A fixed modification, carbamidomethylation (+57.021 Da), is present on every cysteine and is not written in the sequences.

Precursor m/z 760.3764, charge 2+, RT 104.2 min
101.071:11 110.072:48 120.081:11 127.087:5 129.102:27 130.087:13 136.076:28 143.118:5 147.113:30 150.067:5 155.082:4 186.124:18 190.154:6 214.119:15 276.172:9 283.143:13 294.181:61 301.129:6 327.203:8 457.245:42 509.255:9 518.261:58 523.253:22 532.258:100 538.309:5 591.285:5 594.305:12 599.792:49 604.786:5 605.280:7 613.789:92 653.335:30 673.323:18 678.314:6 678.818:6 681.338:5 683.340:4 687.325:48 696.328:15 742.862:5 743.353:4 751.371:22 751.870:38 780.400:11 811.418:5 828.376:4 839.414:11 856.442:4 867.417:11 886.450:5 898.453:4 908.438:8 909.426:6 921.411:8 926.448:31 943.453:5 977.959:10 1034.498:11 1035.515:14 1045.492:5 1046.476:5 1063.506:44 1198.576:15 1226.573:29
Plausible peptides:
1. GPQVRDWSHYFK: high, 99%
Modifications: none | Molecular formula: C71H98N20O18 | Monoisotopic mass: 1518.7368 Da | Intensity explained: 76% | Protein match: Keratin, type I cytoskeletal 18 (KRT18, P05783) | Residues: 120-131 | Residues whose order the peaks leave open: G1-P2, V4-R5
What each peak is: immonium Q = 101.071 | immonium H = 110.072 | immonium F = 120.081 | a2 = 127.087 | y1-18 = 129.102 | y1-17 = 130.087 | immonium Y = 136.076 | y1 = 147.113 | b2 = 155.082 | y2-18 = 276.172 | b3 = 283.143 | y2 = 294.181 | HY internal = 301.129 | y3 = 457.245 | b9-18^2 = 523.253 | b9^2 = 532.258 | b5 = 538.309 | y4 = 594.305 | b10-18^2 = 604.786 | b10-17^2 = 605.280 | b10^2 = 613.789 | b6 = 653.335 | b11-18^2 = 678.314 | b11-18^2+i = 678.818 | y5 = 681.338 | y10^2 = 683.340 | b11^2 = 687.325 | parent-18^2 = 751.371 | parent-17^2 = 751.870 | a7 = 811.418 | b7 = 839.414 | y6 = 867.417 | a8 = 898.453 | b8-18 = 908.438 | b8-17 = 909.426 | b8 = 926.448 | a9 = 1035.515 | b9-18 = 1045.492 | b9-17 = 1046.476 | b9 = 1063.506 | a10 = 1198.576 | b10 = 1226.573

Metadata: The sample was sourced from Homo sapiens. Experimental condition: method: Q Exactive, LC-MS/MS. Proteins were proteolysed with trypsin. The technique used to fragment the peptides was HCD.